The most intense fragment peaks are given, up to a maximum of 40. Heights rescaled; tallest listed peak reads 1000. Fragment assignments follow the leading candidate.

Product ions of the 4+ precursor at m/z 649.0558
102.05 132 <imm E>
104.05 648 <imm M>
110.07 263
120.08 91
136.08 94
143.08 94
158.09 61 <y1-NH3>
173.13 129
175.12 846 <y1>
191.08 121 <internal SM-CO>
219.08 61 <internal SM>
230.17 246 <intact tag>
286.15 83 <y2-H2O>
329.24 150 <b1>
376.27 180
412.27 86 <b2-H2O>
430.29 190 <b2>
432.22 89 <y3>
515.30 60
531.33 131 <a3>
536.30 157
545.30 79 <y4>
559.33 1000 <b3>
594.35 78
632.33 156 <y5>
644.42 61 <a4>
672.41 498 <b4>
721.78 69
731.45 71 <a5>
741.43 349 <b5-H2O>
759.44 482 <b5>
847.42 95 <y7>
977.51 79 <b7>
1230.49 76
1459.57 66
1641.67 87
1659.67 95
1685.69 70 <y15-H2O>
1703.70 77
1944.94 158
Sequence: [TMT6plex]-VTELSMSLNDSNSTSQSLQER with a potassium ion in place of a proton (+37.956 Da) (unlocalised) - highly likely
From protein: CEP250 coiled coil domain-containing protein (NEMVEDRAFT_v1g165346, A7S1K9)
Protein positions: 231-251
Observed mass: 2592.194 Da

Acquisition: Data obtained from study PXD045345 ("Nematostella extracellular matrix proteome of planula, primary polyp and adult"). Organism(s): Nematostella vectensis. The sample: material: decellularized mesoglea (extracellular matrix). The peptides result from digestion with trypsin. Acquisition was done on Q Exactive.